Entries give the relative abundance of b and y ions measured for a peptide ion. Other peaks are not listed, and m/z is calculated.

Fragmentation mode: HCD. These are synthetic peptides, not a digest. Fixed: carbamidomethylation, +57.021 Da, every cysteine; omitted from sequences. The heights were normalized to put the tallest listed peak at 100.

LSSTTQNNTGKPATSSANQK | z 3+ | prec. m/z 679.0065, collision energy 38
147.113 12 y1
201.123 32 b2
389.214 19 y3
452.230 10 y9++
547.283 10 y5
634.315 16 y6
709.355 17 y14++
735.363 21 y7
773.384 10 y15++
806.400 16 y8
823.903 12 b17++
823.908 12 y16++
903.453 100 y9

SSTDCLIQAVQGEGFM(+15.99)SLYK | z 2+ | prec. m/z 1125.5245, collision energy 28
147.113 13 y1
310.176 23 y2
391.146 12 b4
510.292 16 y4
551.177 15 b5
657.328 9 y5
664.261 53 b6
777.345 50 b7
861.417 46 y7
905.403 32 b8
976.440 40 b9
990.460 14 y8
1047.482 100 y9
1075.509 24 b10
1175.540 60 y10
1203.567 13 b11
1274.609 60 y11
1345.646 74 y12
1473.704 51 y13
1586.788 21 y14

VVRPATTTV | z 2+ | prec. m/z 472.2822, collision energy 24
118.086 34 y1
199.144 12 b2
219.134 78 y2
320.182 4 y3
355.245 25 b3
363.219 7 b7++
413.743 17 b8++
523.335 7 b5
589.319 18 y6
624.383 23 b6
725.430 100 b7
745.420 32 y7
826.478 72 b8
844.489 10 y8

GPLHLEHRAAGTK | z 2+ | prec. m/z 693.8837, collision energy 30
147.113 8 y1
155.081 11 b2
305.182 10 y3
405.224 22 b4
518.309 20 b5
560.305 100 y10++
570.307 10 b11++
616.847 9 y11++
620.831 25 b12++
647.351 11 b6
740.416 33 y7
869.459 42 y8
940.511 6 b8
982.543 62 y9
1119.602 12 y10
1232.686 11 y11

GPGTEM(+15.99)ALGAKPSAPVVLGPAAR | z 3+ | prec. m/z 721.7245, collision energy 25
155.081 14 b2
175.119 8 y1
212.103 11 b3
313.151 15 b4
414.246 30 y4
440.274 69 y9++
442.193 12 b5
471.267 100 y5
475.793 9 y10++
567.835 71 y12++
584.352 54 y6
631.883 24 y13++
642.816 30 b14++
660.266 13 b7
683.420 45 y7
691.343 12 b15++
695.912 47 y15++
740.877 20 b16++
752.454 29 y16++
773.350 25 b8
782.488 12 y8
787.972 22 y17++
790.411 24 b17++
830.371 6 b9
846.953 21 b18++
861.490 33 y18++
879.541 99 y9
901.408 40 b10
926.011 35 y19++
950.578 7 y10
1005.046 36 y21++
1029.503 22 b11
1037.610 8 y11
1134.663 35 y12
1284.625 15 b14

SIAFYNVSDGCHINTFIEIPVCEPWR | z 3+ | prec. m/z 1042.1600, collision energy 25
175.119 1 y1
201.123 10 b2
272.160 17 b3
419.229 7 b4
458.251 6 y3
472.226 20 y7++
528.768 3 y8++
582.292 2 b5
587.294 2 y4
696.335 1 b6
747.324 6 y5
795.404 5 b7
840.378 3 b15++
846.393 2 y6
913.912 6 b16++
943.445 100 y7
955.983 3 y15++
970.454 3 b17++
1034.975 5 b18++
1035.998 1 y16++
1056.530 14 y8
1064.509 8 y17++
1091.517 2 b19++
1122.022 3 y18++
1165.538 21 y19++
1185.572 20 y9
1215.073 7 y20++
1272.094 16 y21++
1298.656 8 y10
1351.574 1 b12
1353.626 20 y22++
1427.160 6 y23++
1445.725 4 y11
1462.678 9 y24++
1464.658 2 b13
1546.772 2 y12
1660.815 4 y13
1773.899 1 y14
1939.901 1 b17

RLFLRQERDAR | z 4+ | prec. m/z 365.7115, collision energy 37
175.119 30 y1
181.095 1 y3++
246.156 100 y2
259.146 8 y4++
270.192 42 b2
310.834 1 y7+++
323.667 4 y5++
343.727 14 b5++
348.528 2 y8+++
361.183 18 y3
367.221 2 b8+++
387.696 10 y6++
397.551 7 y9+++
405.563 8 b9+++
407.756 5 b6++
417.261 38 b3
429.242 2 b10+++
435.246 19 y10+++
465.747 1 y7++
472.277 12 b7++
517.284 1 y4
530.345 9 b4
595.823 1 y9++
686.446 1 b5

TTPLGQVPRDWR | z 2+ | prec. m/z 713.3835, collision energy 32
175.119 7 y1
203.103 3 b2
361.198 100 y2
476.225 1 y3
478.757 1 y7++
507.267 1 y8++
612.336 19 y10++
662.860 2 y11++
729.379 3 y5
828.448 1 y6
956.506 1 y7
1013.528 2 y8
1065.569 65 b10
1126.612 1 y9
1223.664 4 y10
1251.648 2 b11

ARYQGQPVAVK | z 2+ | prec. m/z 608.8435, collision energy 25
147.113 55 y1
228.146 3 b2
246.181 40 y2
317.218 32 y3
352.677 8 b6++
401.204 17 b7++
450.738 36 b8++
486.257 75 b9++
513.340 25 y5
535.791 22 b10++
698.420 4 y7
704.347 67 b6
900.469 40 b8
971.506 100 b9
989.541 11 y9
1070.574 70 b10

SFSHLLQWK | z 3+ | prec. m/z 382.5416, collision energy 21
147.113 3 y1
230.103 1 b4++
235.108 6 b2
286.645 1 b5++
287.671 1 y4++
333.192 5 y2
344.213 1 y5++
412.742 15 y6++
456.259 100 y7++
459.199 2 b4
461.251 5 y3
529.793 38 y8++
572.283 1 b5
574.335 11 y4
685.367 1 b6
687.419 16 y5
813.425 1 b7
824.478 1 y6
911.510 1 y7

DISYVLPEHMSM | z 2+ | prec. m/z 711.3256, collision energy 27
229.118 26 b2
316.150 15 b3
479.214 11 b4
505.190 9 y4
578.282 26 b5
731.285 100 y6
844.369 68 y7
943.438 26 y8
1106.501 19 y9
1193.533 42 y10

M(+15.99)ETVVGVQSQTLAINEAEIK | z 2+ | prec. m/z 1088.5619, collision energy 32
147.113 14 y1
260.197 20 y2
277.085 100 b2
378.133 69 b3
389.239 7 y3
460.277 20 y4
477.201 38 b4
576.270 17 b5
589.319 19 y5
633.291 18 b6
703.362 72 y6
732.360 5 b7
816.446 47 y7
887.483 65 y8
1000.567 26 y9
1101.615 39 y10
1229.674 18 y11
1316.706 52 y12
1444.764 54 y13
1543.833 15 y14
1600.854 86 y15
1699.922 38 y16